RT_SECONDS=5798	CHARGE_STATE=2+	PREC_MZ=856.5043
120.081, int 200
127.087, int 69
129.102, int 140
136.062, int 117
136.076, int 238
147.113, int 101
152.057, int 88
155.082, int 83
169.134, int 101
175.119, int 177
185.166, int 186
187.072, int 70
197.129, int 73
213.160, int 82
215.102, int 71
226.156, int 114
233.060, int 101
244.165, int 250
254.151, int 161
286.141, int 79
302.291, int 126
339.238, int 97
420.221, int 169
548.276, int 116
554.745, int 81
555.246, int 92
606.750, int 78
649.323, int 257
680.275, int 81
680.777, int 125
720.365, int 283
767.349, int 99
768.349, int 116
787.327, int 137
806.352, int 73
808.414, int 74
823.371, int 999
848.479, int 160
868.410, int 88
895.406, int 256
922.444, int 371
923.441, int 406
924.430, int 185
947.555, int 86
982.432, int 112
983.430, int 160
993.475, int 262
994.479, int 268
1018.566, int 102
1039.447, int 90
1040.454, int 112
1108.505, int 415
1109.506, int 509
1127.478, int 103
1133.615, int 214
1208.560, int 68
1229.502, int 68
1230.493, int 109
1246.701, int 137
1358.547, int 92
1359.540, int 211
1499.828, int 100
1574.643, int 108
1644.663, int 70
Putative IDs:
  VIGPVIDAVFSSGILPK	90%
Formula: C81H134N18O22 | Calculated monoisotopic mass: 1710.9920 Da | Error: +1.2 ppm | Matched intensity: 18% | Specificity: one end was not made by the enzyme | Residues whose order the peaks leave open: V1-I2, G3-V5, D7-A8, F10-L15
Peak annotations: 147.11 -> y(1) | 244.17 -> y(2) | 848.48 -> y(8) | 947.56 -> y(9) | 1133.62 -> y(11) | 1246.70 -> y(12) | 1499.83 -> y(15) | 213.16 -> b(2) | 129.10 -> y(1)-H2O | 226.16 -> y(2)-H2O | 339.24 -> y(3)-H2O | 185.17 -> a(2) | 120.08 -> imm F

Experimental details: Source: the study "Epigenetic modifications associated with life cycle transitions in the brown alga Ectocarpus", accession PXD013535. The sample material stems from Ectocarpus siliculosus. Experimental condition: strain: Ec32; material: histones from isolated nuclei; extract: acid-extracted histones, SDS-PAGE gel band, protease digest. Digestion protease: trypsin. Instrument: Q Exactive HF-X (fragmentation by HCD).